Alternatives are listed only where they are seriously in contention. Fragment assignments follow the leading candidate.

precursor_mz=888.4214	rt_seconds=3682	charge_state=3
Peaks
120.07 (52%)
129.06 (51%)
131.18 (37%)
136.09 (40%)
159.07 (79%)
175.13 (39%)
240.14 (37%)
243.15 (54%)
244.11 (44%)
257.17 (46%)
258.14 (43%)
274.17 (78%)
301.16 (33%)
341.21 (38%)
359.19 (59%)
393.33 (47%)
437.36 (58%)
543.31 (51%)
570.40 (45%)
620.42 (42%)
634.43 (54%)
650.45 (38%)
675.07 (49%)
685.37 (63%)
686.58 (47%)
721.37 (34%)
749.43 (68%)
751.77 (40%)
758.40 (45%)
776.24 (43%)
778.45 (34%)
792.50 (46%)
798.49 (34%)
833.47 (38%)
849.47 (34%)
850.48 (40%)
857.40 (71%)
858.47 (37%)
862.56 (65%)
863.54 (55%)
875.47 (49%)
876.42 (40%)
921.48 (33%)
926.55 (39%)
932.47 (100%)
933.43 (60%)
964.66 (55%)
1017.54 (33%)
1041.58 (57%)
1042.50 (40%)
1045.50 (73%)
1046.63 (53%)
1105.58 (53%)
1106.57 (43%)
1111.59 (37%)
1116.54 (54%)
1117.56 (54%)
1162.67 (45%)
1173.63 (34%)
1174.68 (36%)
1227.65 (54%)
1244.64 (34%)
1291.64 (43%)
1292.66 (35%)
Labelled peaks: 175.13 y1 +R, 393.33 y3 +AM[+15.9949], 634.43 y5 +QL, 749.43 y6 +D, 862.56 y7 +L, 1105.58 y9 +DQ, 1291.64 y10 +W, 875.47 b7, 932.47 b8 +G, 1045.50 b9 +L, 1116.54 b10 +A, 1244.64 b11 +Q, 758.40 b6-H2O, 136.09 Y immonium, 159.07 W immonium, 933.43 b8 isotope, 1046.63 b9 isotope, 1106.57 y9 isotope, 1292.66 y10 isotope
Peptide call: YTEH[+57.0215]STVGLAQQWDQLDQLAM[+15.9949]R (35%); or [+57.0215]-YTEHSTVGLAQQWDQLDQLAM[+15.9949]R (30%)
Too few site-determining ions to place the modification firmly.

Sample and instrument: The sample analysed here came from Exaiptasia diaphana. Digestion: trypsin. Fragment spectra were generated by HCD and measured on Orbitrap Fusion Lumos. Fragment tolerance: 0.5 m/z.